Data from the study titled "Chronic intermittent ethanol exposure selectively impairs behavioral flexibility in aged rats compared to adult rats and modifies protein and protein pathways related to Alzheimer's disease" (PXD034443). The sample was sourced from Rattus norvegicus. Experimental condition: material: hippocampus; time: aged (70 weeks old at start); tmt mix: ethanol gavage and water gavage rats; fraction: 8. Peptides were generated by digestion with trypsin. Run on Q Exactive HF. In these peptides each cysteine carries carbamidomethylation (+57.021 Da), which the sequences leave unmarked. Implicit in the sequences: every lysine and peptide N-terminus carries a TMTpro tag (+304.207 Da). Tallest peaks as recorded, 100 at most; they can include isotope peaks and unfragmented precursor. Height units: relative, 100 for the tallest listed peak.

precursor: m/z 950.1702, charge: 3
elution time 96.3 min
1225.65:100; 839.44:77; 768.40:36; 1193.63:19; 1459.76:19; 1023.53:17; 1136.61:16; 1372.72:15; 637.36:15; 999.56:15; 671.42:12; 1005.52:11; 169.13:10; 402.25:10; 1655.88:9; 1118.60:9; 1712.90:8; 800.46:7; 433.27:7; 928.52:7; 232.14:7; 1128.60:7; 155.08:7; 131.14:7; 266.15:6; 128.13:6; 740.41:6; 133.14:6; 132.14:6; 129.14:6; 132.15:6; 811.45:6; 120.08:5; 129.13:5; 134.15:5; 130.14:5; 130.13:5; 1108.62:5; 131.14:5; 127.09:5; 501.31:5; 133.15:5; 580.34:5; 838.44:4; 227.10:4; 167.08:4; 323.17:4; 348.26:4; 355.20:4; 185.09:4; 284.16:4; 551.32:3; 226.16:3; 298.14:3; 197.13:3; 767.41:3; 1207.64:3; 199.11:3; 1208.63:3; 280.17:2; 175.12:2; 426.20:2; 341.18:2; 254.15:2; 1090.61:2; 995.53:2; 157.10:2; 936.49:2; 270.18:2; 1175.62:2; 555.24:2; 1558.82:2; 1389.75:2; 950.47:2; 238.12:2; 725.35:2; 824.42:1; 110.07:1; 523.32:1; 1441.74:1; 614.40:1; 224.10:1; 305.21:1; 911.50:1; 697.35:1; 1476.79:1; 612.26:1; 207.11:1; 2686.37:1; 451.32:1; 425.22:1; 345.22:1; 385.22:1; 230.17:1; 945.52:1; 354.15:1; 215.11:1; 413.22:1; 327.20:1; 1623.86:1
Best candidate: QFGMAPSIGPVSFPEAQEGLVGIGR (secure)
Modifications: only the fixed ones
Formula: C122[13C]7H203N31[15N]2O37S
Calculated monoisotopic mass: 2847.4914 Da
Intensity explained: 93%
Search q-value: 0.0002
Protein match: Mitochondrial inner membrane m-AAA protease component paraplegin (Spg7, Q7TT47)
Organism: Rattus norvegicus
Order taken from the database: none
Annotated peaks: 120.08 F immonium | 127.09 int GP-CO | 128.13 reporter ion | 129.13 reporter ion | 129.14 reporter ion | 130.13 reporter ion | 130.14 reporter ion | 131.14 reporter ion | 131.14 reporter ion | 132.14 reporter ion | 132.15 reporter ion | 133.14 reporter ion | 133.15 reporter ion | 134.15 reporter ion | 155.08 int GP | 157.10 int VG | 167.08 int PS-H2O | 169.13 int PV-CO | 175.12 y1 | 185.09 int PS | 197.13 int PV | 199.11 int PE-CO | 215.11 y2-NH3 | 227.10 int PE | 232.14 y2 | 254.15 int GPV | 266.15 int PVS-H2O | 270.18 int GLV | 284.16 int PVS | 298.14 int PEA | 305.21 intact tag | 327.20 int GLVG | 341.18 int GPVS | 345.22 y3 | 355.20 int PSIG | 385.22 y4-NH3 | 402.25 y4 | 426.20 int PEAQ | 433.27 b1 | 501.31 y5 | 551.32 int PSIGPV | 555.24 int PEAQE | 580.34 b2 | 612.26 int PEAQEG | 614.40 y6 | 637.36 b3 | 671.42 y7 | 740.41 a4 | 768.40 b4 | 800.46 y8 | 811.45 a5 | 839.44 b5 | 911.50 y9-NH3 | 928.52 y9 | 936.49 b6 | 995.53 a7 | 999.56 y10 | 1005.52 b7-H2O | 1023.53 b7 | 1108.62 a8 | 1118.60 b8-H2O | 1128.60 y11 | 1136.61 b8 | 1175.62 b9-H2O | 1193.63 b9 | 1207.64 y12-H2O | 1225.65 y12 | 1372.72 y13 | 1389.75 b11 | 1441.74 y14-H2O | 1459.76 y14 | 1476.79 b12 | 1558.82 y15 | 1623.86 b13 | 1655.88 y16 | 1712.90 y17